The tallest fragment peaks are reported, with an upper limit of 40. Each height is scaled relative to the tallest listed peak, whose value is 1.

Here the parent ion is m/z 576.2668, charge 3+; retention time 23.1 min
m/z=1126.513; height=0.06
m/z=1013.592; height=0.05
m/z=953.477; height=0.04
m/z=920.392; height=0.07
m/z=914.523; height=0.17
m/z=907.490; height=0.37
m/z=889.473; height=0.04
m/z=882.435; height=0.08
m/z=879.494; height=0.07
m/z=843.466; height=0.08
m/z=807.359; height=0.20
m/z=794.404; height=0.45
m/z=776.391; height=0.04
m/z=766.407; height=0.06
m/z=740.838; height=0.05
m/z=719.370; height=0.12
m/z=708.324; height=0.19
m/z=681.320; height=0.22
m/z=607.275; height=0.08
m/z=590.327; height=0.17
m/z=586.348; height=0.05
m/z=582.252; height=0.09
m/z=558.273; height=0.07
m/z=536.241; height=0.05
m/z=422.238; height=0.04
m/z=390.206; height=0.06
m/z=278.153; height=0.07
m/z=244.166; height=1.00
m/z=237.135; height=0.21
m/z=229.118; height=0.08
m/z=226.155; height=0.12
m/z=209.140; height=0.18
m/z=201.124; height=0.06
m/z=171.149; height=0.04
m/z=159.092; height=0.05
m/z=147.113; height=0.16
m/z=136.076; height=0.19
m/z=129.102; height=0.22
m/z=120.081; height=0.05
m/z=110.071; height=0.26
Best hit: IDEDKDGFVTAEEMK
Match confidence: 0.99
Modifications: none
Monoisotopic mass: 1725.7767 Da
Error: +1.1 ppm
Explained intensity: 24%
Bonds covered: 9 of 14
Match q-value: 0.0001
Protein's organism: Scophthalmus maximus
Observed mass: 1725.779 Da
Order not fixed by the main ion series: E3-K5, D6-F8
Matched peaks:
m/z=1126.513; height=0.06; label=y10
m/z=1013.592; height=0.05; label=unassigned
m/z=953.477; height=0.04; label=unassigned
m/z=920.392; height=0.07; label=b8
m/z=914.523; height=0.17; label=unassigned
m/z=907.490; height=0.37; label=unassigned
m/z=889.473; height=0.04; label=unassigned
m/z=882.435; height=0.08; label=unassigned
m/z=879.494; height=0.07; label=unassigned
m/z=843.466; height=0.08; label=unassigned
m/z=807.359; height=0.20; label=y14++
m/z=794.404; height=0.45; label=unassigned
m/z=776.391; height=0.04; label=unassigned
m/z=766.407; height=0.06; label=unassigned
m/z=740.838; height=0.05; label=y13-H2O++
m/z=719.370; height=0.12; label=unassigned
m/z=708.324; height=0.19; label=y6
m/z=681.320; height=0.22; label=unassigned
m/z=607.275; height=0.08; label=y5
m/z=590.327; height=0.17; label=unassigned
m/z=586.348; height=0.05; label=unassigned
m/z=582.252; height=0.09; label=unassigned
m/z=558.273; height=0.07; label=unassigned
m/z=536.241; height=0.05; label=y4
m/z=422.238; height=0.04; label=unassigned
m/z=390.206; height=0.06; label=unassigned
m/z=278.153; height=0.07; label=y2
m/z=244.166; height=1.00; label=unassigned
m/z=237.135; height=0.21; label=unassigned
m/z=229.118; height=0.08; label=b2
m/z=226.155; height=0.12; label=unassigned
m/z=209.140; height=0.18; label=unassigned
m/z=201.124; height=0.06; label=a2
m/z=171.149; height=0.04; label=unassigned
m/z=159.092; height=0.05; label=unassigned
m/z=147.113; height=0.16; label=y1
m/z=136.076; height=0.19; label=unassigned
m/z=129.102; height=0.22; label=y1-H2O
m/z=120.081; height=0.05; label=imm F
m/z=110.071; height=0.26; label=unassigned
Probably co-isolated: HVETDVLIPK (2+), giving b2 237.14, y2 244.17, b5 582.25, b6 681.32, b7 794.40, b8 907.49, y8 914.52, y9 1013.59

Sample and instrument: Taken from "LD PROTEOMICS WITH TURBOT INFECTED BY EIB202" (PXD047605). In terms of species, the sample is from Scophthalmus maximus. Digestion of the proteins employed trypsin. Measured on Q Exactive HF (HCD).